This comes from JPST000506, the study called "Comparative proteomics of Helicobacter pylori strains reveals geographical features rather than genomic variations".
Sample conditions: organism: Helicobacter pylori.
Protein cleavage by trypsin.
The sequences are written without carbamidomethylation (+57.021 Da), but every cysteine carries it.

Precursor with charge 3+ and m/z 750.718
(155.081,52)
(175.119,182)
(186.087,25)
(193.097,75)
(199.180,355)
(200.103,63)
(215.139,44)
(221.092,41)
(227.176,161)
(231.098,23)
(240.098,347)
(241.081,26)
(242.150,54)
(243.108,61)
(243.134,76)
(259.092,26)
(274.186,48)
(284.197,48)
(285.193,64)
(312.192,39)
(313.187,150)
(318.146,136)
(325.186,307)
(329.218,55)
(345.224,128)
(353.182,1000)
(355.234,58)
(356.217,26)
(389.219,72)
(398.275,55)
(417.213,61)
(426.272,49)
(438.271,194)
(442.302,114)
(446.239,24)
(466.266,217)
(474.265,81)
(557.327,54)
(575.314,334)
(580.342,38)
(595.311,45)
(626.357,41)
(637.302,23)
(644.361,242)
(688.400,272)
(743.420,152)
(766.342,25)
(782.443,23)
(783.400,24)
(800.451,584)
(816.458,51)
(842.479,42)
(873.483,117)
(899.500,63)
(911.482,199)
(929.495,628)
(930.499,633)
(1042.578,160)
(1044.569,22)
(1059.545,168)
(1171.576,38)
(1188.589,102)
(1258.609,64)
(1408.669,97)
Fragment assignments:
y9: 930.499
a2: 199.180
y5: 575.314
y6: 688.400
y1: 175.119
y10: 1059.545
b2: 227.176
int IGAA: 313.187
int PGY: 318.146
y3: 345.224
y8: 873.483
y11: 1188.589
y13: 1408.669
y4: 474.265
int GAA: 200.103
b10: 899.500
int PGYV: 417.213
int GGQ: 243.108
b4: 355.234
a5: 398.275
int IGA: 242.150
y7: 816.458
b5: 426.272
b3: 284.197
y2: 274.186
b9: 842.479
b7: 580.342
int PGYVGY: 637.302
Sequences that fit:
  LIGAAPGYVGYEEGGQLTEAVR (99%)
Molecular formula: C100H156N26O33
Calculated mass: 2249.1328 Da
Bond coverage: 18 of 21
Protein: Chaperone protein ClpB (clpB, P71404)
Residues the ladder does not order: P6-G7, Y8-V9